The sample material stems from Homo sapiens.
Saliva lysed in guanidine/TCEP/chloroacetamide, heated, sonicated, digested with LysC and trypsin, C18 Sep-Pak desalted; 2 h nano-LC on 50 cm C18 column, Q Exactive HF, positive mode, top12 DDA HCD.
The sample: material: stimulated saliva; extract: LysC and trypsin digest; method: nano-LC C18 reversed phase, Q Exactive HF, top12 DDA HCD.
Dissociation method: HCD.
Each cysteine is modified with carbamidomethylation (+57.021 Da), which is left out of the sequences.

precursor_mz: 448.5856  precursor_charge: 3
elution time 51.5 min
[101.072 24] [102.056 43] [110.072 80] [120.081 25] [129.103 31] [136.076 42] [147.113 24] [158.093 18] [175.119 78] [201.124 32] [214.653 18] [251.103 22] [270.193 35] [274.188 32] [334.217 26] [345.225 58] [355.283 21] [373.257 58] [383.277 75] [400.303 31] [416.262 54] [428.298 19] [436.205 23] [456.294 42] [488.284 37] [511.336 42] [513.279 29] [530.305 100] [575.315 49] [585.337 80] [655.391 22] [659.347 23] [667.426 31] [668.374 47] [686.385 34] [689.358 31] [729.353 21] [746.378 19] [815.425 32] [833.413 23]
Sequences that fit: {"RLLQSGNSDVVR": "very strong, 99%"}
Calculated monoisotopic mass: 1342.7317 Da
Precursor error: +2.4 ppm
Matched intensity: 38%
Bonds covered: 10 of 11
Source protein: Plakophilin-1 (PKP1, Q13835)
Residues: 602-613
Measured neutral mass: 1342.735 Da
Stretches of unproven order: R1-L2
Fragment ions:
[101.072 24][immonium Q] [102.056 43][unassigned] [110.072 80][unassigned] [120.081 25][unassigned] [129.103 31][unassigned] [136.076 42][unassigned] [147.113 24][unassigned] [158.093 18][y1-NH3] [175.119 78][y1] [201.124 32][unassigned] [214.653 18][unassigned] [251.103 22][unassigned] [270.193 35][b2] [274.188 32][y2] [334.217 26][unassigned] [345.225 58][unassigned] [355.283 21][a3] [373.257 58][y3] [383.277 75][b3] [400.303 31][unassigned] [416.262 54][unassigned] [428.298 19][unassigned] [436.205 23][unassigned] [456.294 42][unassigned] [488.284 37][y4] [511.336 42][b4] [513.279 29][unassigned] [530.305 100][unassigned] [575.315 49][y5] [585.337 80][unassigned] [655.391 22][b6] [659.347 23][unassigned] [667.426 31][unassigned] [668.374 47][unassigned] [686.385 34][unassigned] [689.358 31][y6] [729.353 21][y7-NH3] [746.378 19][y7] [815.425 32][unassigned] [833.413 23][y8]